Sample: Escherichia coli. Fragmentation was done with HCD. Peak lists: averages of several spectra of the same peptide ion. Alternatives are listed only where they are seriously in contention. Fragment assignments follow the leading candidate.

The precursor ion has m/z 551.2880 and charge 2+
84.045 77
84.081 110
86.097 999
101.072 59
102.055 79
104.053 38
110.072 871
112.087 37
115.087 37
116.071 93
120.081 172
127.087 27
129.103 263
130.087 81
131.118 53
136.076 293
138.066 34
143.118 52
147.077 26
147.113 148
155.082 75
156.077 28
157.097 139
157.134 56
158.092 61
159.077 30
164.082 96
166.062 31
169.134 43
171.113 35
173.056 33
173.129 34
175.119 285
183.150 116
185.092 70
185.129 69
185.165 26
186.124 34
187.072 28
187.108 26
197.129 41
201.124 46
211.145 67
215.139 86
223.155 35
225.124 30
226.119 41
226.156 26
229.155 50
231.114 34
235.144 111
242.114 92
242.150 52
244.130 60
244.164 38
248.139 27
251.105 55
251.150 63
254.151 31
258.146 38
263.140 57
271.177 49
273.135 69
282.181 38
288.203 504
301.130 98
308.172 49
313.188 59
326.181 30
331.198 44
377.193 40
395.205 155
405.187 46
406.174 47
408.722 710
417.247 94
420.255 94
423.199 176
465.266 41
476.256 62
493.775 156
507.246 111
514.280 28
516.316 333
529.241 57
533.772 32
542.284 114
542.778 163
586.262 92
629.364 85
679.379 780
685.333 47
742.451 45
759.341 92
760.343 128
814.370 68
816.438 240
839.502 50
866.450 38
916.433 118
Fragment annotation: immonium E-H2O at 84.05 | immonium L/I at 86.10 | immonium E at 102.06 | immonium H at 110.07 | immonium R-NH3 at 112.09 | immonium Y at 136.08 | GL-CO internal at 143.12 | y1-NH3 at 158.09 | GL internal at 171.11 | b2 at 173.06 | y1 at 175.12 | LH-CO internal at 223.16 | YV-CO internal at 235.14 | LH internal at 251.15 | a3 at 258.15 | YV internal at 263.14 | y2-NH3 at 271.18 | HY-CO internal at 273.14 | y2 at 288.20 | HY internal at 301.13 | GLH internal at 308.17 | a4 at 395.21 | b4-H2O at 405.19 | b4-NH3 at 406.17 | y6++ at 408.72 | y3 at 417.25 | b4 at 423.20 | y7++ at 465.27 | y8++ at 493.78 | y4 at 516.32 | HYVE internal at 529.24 | precursor-H2O++ at 542.28 | precursor-NH3++ at 542.78 | b5 at 586.26 | y5 at 679.38 | b6 at 685.33 | b7 at 814.37 | y6 at 816.44
ID: N(+0.98)GLHYVELR, 0.99
Explained intensity: 65%
Backbone bonds with an ion: 8 of 8
Order not fixed by the main ion series: none